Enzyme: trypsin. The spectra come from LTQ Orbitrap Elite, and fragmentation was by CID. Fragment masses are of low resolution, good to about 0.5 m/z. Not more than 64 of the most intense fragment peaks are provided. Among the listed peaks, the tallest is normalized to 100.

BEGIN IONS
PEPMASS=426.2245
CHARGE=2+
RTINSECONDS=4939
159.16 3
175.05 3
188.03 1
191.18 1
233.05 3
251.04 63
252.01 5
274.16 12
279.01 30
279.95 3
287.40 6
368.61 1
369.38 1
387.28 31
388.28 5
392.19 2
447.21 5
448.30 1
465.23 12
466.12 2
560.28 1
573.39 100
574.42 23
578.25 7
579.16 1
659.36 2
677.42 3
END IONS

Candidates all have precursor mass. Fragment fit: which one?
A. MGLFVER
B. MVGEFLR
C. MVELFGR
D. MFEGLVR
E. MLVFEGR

D
Matched b and y fragment ions: 2 for A, 2 for B, 2 for C, 9 for D and 2 for E.

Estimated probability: 0.90
Assigned peaks: 175.05: y(1) +R, 274.16: y(2) +V, 387.28: y(3) +L, 573.39: y(5) +EG, 287.40: y(5)++, 279.01: b(2) +MF, 465.23: b(4) +EG, 578.25: b(5) +L, 677.42: b(6) +V, 447.21: b(4)-H2O, 560.28: b(5)-H2O, 659.36: b(6)-H2O, 251.04: a(2), 388.28: y(3) isotope, 448.30: b(4)-H2O isotope, 466.12: b(4) isotope, 574.42: y(5) isotope, 579.16: b(5) isotope